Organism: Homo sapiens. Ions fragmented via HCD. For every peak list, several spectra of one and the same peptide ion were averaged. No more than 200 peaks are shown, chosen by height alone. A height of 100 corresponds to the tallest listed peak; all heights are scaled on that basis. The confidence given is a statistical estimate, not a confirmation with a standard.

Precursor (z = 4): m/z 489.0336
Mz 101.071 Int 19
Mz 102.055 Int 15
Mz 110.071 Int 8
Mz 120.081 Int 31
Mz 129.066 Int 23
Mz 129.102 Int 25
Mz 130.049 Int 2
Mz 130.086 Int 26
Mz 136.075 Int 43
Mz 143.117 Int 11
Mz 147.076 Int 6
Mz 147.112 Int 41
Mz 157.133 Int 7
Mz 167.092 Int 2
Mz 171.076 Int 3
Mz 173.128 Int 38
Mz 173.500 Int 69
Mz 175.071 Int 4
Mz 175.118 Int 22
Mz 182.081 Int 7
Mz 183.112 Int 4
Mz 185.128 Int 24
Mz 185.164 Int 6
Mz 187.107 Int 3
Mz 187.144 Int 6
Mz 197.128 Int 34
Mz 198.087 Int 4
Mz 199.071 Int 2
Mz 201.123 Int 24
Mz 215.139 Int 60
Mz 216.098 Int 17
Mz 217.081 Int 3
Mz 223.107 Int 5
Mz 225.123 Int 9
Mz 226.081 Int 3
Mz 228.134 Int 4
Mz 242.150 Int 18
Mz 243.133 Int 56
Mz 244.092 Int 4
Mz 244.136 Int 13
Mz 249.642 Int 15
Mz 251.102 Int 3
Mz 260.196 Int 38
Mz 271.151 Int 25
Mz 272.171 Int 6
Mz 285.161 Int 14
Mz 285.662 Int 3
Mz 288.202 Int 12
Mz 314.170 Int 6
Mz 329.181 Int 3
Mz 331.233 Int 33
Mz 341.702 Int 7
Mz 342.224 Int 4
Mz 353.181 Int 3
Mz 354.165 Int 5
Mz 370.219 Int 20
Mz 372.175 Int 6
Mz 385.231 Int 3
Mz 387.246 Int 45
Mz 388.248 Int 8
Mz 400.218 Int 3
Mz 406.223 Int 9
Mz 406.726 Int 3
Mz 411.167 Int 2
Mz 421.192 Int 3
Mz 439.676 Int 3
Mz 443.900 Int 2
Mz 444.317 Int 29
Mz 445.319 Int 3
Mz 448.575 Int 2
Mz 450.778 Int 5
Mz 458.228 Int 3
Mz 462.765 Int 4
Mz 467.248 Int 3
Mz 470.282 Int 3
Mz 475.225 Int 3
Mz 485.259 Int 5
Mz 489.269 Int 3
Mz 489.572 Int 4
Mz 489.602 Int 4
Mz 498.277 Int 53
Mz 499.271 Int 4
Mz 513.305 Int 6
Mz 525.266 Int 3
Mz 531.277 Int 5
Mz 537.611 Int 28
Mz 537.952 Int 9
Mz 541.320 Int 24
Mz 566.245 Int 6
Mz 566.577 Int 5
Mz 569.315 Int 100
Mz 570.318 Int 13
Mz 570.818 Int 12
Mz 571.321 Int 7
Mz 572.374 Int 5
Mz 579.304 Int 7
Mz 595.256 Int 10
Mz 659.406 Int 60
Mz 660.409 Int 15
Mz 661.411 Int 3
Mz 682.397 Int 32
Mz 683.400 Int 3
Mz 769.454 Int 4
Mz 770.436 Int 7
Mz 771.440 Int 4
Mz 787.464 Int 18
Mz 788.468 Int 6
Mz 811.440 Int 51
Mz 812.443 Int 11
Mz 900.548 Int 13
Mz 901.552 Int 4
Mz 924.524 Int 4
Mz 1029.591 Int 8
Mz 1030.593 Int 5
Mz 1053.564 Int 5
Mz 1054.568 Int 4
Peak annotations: 147.112 is y1 | 260.196 is y2 | 331.233 is y3 | 444.317 is y4 | 572.374 is y5 | 659.406 is y6 | 787.464 is y7 | 900.548 is y8 | 450.778 is y8^2 | 1029.591 is y9 | 271.151 is b2 | 370.219 is b3 | 498.277 is b4 | 249.642 is b4^2 | 569.315 is b5 | 285.161 is b5^2 | 682.397 is b6 | 341.702 is b6^2 | 811.440 is b7 | 406.223 is b7^2 | 924.524 is b8 | 462.765 is b8^2 | 1053.564 is b9 | 129.102 is y1-H2O | 130.086 is y1-NH3 | 769.454 is y7-H2O | 770.436 is y7-NH3 | 385.231 is y7-H2O^2 | 342.224 is a3 | 470.282 is a4 | 541.320 is a5 | 157.133 is int(AL-CO) | 185.128 is int(AL) | 198.087 is int(QS-H2O) | 215.139 is int(LE-CO) | 216.098 is int(QS) | 225.123 is int(LE-H2O) | 228.134 is int(VQ) | 242.150 is int(LQ) | 243.133 is int(LE) | 314.170 is int(ALE) | 329.181 is int(LQS) | 354.165 is int(EIE-H2O) | 372.175 is int(EIE) | 400.218 is int(SQLA) | 458.228 is int(ELQS) | 485.259 is int(LEIE) | 101.071 is imm. Q | 102.055 is imm. E | 244.136 is int(LE) 13C | 285.662 is b5^2 13C | 406.726 is b7^2 13C | 445.319 is y4 13C | 570.318 is b5 13C | 571.321 is b5 13C2 | 660.409 is y6 13C | 661.411 is y6 13C2 | 683.400 is b6 13C | 771.440 is y7-NH3 13C | 788.468 is y7 13C | 812.443 is b7 13C | 901.552 is y8 13C | 1030.593 is y9 13C | 1054.568 is b9 13C
Rank 1: RNVQALEIELQSQLALK (very high)
Mods: none; Calculated monoisotopic mass: 1952.1055 Da; Intensity explained: 65%; Cleavages seen: 15 of 16; Species: Homo sapiens; Residues the ladder does not order: R1-N2